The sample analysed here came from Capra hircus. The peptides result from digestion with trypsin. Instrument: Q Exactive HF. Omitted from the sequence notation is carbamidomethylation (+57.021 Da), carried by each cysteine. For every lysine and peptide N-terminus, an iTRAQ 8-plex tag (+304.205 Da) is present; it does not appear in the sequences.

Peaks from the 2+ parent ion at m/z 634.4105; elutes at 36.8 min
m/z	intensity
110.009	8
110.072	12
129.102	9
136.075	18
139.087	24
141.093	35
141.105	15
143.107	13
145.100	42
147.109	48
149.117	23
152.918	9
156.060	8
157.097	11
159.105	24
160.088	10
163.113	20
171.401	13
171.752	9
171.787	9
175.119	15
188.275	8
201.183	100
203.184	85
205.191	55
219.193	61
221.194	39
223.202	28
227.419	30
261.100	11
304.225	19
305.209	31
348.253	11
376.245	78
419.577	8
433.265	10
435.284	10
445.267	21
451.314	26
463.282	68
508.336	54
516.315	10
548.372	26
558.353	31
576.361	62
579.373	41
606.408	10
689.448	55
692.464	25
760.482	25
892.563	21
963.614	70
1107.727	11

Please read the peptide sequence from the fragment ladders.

Since the precursor at m/z 634.4105 has charge 2+, its neutral mass is 1266.806 Da.

We read the y series from the C-terminus, starting from water plus a proton (19.018):
y1 451.314: +432.296 = K(+304.21)
y2 508.336: +57.022 = G
y3 579.373: +71.037 = A
y4 692.464: +113.091 = L/I
y6 892.563: +200.099 = perhaps A + E, or L/I + S, or T + V (order unknown)
From the final y ion to the full peptide (MH+): 375.25 = A with the terminal +304.21

We read the b series from the N-terminus, starting from a proton (1.007):
b1 376.245: +375.238 = A with the terminal +304.21
b2 463.282: +87.037 = S
b3 576.361: +113.079 = L/I
b4 689.448: +113.087 = L/I
b5 760.482: +71.034 = A
Going from the last b ion to the whole peptide (MH+ minus water): 489.32 = perhaps G + K(+304.21) (order unknown)

Calculated mass 1266.812 Da; matched peptide ASLLAGK. These steps cannot tell L from I.

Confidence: very strong
Peak annotations:
  376.245 b(1)+
  463.282 b(2)+
  576.361 b(3)+
  689.448 b(4)+
  508.336 y(2)+
  579.373 y(3)+
  305.209 tag ion
  558.353 b(3)-H2O+
  451.314 y(1)+
  548.372 a(3)+
  760.482 b(5)+
  692.464 y(4)+
  892.563 y(6)+
  445.267 b(2)-H2O+
  348.253 a(1)+
  435.284 a(2)+